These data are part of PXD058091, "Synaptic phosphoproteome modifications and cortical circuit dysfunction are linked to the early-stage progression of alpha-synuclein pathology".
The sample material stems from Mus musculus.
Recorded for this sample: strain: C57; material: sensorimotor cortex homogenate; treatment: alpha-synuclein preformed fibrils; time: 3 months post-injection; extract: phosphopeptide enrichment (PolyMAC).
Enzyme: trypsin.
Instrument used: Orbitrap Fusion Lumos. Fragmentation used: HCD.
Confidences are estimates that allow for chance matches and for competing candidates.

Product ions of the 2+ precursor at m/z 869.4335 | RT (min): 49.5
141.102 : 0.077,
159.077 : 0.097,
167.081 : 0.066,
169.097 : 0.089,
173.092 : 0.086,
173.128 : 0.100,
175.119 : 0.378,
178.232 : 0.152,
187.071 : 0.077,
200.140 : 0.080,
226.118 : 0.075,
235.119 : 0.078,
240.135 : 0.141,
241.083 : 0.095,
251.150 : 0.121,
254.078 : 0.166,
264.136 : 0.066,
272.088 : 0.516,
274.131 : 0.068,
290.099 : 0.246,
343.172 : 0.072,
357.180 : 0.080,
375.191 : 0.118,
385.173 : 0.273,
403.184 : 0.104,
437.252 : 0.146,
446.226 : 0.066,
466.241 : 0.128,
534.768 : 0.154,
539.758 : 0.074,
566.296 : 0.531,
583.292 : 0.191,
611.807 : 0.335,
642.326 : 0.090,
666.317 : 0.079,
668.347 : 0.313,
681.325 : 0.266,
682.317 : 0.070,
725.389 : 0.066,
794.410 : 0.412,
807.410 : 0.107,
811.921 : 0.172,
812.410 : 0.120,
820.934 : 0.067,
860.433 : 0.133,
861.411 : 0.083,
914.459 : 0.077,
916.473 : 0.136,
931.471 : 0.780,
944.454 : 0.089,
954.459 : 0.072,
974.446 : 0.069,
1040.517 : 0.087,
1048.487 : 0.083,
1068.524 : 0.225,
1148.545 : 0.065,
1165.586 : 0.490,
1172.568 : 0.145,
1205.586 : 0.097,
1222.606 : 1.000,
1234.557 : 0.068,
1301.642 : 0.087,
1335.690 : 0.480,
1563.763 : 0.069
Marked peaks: 175.12: y1 +R; 437.25: y3 +YV; 566.30: y4 +E; 681.33: y5 +D; 794.41: y6 +L; 931.47: y7 +H; 466.24: y7(2+); 1068.52: y8 +H; 534.77: y8(2+); 1165.59: y9 +P; 583.29: y9(2+); 1222.61: y10 +G; 611.81: y10(2+); 1335.69: y11 +L; 668.35: y11(2+); 811.92: y14(2+) +SSI; 290.10: b3 +DSS; 403.18: b4 +I; 807.41: b8; 944.45: b9 +H; 1172.57: b11 +LD; 1563.76: b14 +EYV; 1148.55: y9-NH3; 1205.59: y10-NH3; 272.09: b3-H2O; 385.17: b4-H2O; 375.19: a4; 916.47: a9; 860.43: precursor-H2O(2+); 235.12: int(PH); 251.15: int(HL)
Suggested sequence: DSSILGPHHLDEYVR
How sure: confident
Calculated monoisotopic mass: 1736.8482 Da | Backbone bonds with an ion: 12 of 14 | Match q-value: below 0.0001 | From protein: Voltage-dependent P/Q-type calcium channel subunit alpha-1A (Cacna1a, P97445) | Protein positions: 1771-1785 | Taxon: Mus musculus | Observed mass: 1736.852 Da | Residues the ladder does not order: Y13-V14